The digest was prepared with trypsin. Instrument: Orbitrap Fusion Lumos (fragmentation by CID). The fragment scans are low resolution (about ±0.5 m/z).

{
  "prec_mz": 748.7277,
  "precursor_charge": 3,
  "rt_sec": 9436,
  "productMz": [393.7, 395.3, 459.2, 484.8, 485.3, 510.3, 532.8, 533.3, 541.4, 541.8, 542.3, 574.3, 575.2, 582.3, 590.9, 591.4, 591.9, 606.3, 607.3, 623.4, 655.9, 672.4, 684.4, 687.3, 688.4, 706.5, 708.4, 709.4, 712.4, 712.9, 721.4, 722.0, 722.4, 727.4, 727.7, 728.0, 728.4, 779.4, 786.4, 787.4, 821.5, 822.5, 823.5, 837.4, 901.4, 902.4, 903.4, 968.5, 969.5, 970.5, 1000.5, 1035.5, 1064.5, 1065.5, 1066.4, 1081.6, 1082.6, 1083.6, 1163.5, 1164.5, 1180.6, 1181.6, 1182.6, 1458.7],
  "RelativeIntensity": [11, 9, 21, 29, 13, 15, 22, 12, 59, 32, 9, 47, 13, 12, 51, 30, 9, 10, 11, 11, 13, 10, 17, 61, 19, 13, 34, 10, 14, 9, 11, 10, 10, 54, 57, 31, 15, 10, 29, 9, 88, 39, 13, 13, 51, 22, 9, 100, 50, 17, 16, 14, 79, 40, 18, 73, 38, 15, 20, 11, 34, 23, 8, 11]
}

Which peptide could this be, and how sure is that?
(+229.16)-LTYVDFLVYDVLDM(+15.99)HR - fairly confident

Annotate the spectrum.
459.2 = y3, 574.3 = y4, 687.3 = y5, 786.4 = y6, 393.7 = y6^2, 901.4 = y7, 1064.5 = y8, 532.8 = y8^2, 1163.5 = y9, 712.4 = y11^2, 607.3 = b3, 706.5 = b4, 821.5 = b5, 968.5 = b6, 1081.6 = b7, 1180.6 = b8, 590.9 = b8^2, 672.4 = b9^2, 1458.7 = b10, 779.4 = b11^2, 1035.5 = b15^2, 575.2 = y4 13C, 688.4 = y5 13C, 787.4 = y6 13C, 822.5 = b5 13C, 902.4 = y7 13C, 969.5 = b6 13C, 1065.5 = y8 13C, 1082.6 = b7 13C, 1164.5 = y9 13C, 1181.6 = b8 13C

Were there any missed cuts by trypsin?
No site was missed.

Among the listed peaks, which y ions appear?
y3, y4, y5, y6, y7, y8, y9 and y11.

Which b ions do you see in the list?
b3, b4, b5, b6, b7, b8, b9, b10, b11 and b15.

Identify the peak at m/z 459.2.
The annotation at m/z 459.2 is y3, which stands for the last 3 residues (MHR), charge 1+.